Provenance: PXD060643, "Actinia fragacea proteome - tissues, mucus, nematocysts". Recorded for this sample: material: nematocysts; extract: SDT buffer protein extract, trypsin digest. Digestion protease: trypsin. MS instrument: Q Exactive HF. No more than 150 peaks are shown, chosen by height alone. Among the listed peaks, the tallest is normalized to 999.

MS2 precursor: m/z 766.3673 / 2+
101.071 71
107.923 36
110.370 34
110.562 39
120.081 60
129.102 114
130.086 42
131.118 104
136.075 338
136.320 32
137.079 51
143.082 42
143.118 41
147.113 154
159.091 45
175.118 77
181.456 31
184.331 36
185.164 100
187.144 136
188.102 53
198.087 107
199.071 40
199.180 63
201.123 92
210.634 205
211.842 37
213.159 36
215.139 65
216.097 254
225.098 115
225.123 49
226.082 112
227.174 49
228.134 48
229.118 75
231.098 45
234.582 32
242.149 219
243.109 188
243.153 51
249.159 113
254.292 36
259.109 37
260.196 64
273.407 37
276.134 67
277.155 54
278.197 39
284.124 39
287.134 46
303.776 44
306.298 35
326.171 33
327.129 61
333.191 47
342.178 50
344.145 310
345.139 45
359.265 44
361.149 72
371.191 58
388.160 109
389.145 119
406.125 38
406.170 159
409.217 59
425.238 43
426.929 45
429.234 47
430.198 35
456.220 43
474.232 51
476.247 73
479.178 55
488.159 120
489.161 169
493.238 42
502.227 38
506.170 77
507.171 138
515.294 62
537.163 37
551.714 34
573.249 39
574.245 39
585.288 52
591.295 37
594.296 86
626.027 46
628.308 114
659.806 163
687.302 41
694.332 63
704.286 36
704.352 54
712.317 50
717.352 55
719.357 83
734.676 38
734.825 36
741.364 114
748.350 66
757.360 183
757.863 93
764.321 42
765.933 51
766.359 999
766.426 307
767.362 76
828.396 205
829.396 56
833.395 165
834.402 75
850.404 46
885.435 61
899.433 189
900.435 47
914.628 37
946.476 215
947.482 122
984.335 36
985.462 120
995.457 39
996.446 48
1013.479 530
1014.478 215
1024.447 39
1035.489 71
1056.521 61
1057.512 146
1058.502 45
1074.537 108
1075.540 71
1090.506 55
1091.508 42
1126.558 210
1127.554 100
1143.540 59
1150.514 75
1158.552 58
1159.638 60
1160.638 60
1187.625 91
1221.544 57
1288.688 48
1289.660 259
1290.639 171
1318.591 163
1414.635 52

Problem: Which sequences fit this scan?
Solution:
1. QNYINASFANAYR | 99%

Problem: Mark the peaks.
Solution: 101.071 a1 | 120.081 imm. F | 136.075 imm. Y | 137.079 imm. Y M+1 | 175.118 y1 | 225.098 b2-H2O | 226.082 b2-NH3 | 243.109 b2 | 388.160 b3-H2O | 389.145 b3-NH3 | 406.170 b3 | 409.217 y3 | 502.227 b4-NH3 | 594.296 y5 | 687.302 b6-NH3 | 741.364 y6 | 757.360 prec-H2O^2 | 757.863 prec-H2O^2 M+1 | 828.396 y7 | 829.396 y7 M+1 | 899.433 y8 | 900.435 y8 M+1 | 995.457 y9-H2O | 996.446 y9-NH3 | 1013.479 y9 | 1014.478 y9 M+1 | 1126.558 y10 | 1127.554 y10 M+1

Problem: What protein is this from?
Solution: Receptor-type tyrosine-protein phosphatase epsilon-like (LOC116292611, A0A6P8HLJ3, Actinia tenebrosa), residues 766 to 778.